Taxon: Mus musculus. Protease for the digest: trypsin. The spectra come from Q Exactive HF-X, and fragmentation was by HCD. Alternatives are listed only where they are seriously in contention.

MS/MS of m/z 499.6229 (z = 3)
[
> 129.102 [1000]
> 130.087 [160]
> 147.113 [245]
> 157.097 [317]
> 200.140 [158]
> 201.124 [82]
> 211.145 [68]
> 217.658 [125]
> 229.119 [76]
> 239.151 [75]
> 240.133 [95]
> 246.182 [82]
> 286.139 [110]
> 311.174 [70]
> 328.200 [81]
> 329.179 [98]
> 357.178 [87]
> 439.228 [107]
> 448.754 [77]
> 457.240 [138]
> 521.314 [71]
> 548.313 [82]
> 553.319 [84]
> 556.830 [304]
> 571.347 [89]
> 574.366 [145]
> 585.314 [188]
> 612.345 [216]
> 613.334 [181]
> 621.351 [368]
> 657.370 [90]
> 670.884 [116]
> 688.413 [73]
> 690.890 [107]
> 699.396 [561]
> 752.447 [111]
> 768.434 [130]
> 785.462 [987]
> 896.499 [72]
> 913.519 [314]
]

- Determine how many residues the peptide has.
  Its length is 14 residues.

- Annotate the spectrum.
  147.113 y1 | 574.366 y5 | 688.413 y6 | 785.462 y7 | 913.519 y8 | 521.314 y9²⁺ | 556.830 y10²⁺ | 621.351 y11²⁺ | 670.884 y12²⁺ | 699.396 y13²⁺ | 157.097 b2 | 130.087 y1-NH3 | 200.140 y3-NH3²⁺ | 768.434 y7-NH3 | 896.499 y8-NH3 | 448.754 y8-NH3²⁺ | 548.313 y10-NH3²⁺ | 612.345 y11-H2O²⁺ | 129.102 a2 | 201.124 internal VE-CO | 229.119 internal VE | 286.139 internal GVE | 328.200 internal AKQ | 329.179 internal EAK | 357.178 internal GVEA | 457.240 internal EAKQ

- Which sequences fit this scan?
  VGVEAKQPNSAIRK (confidence 99%)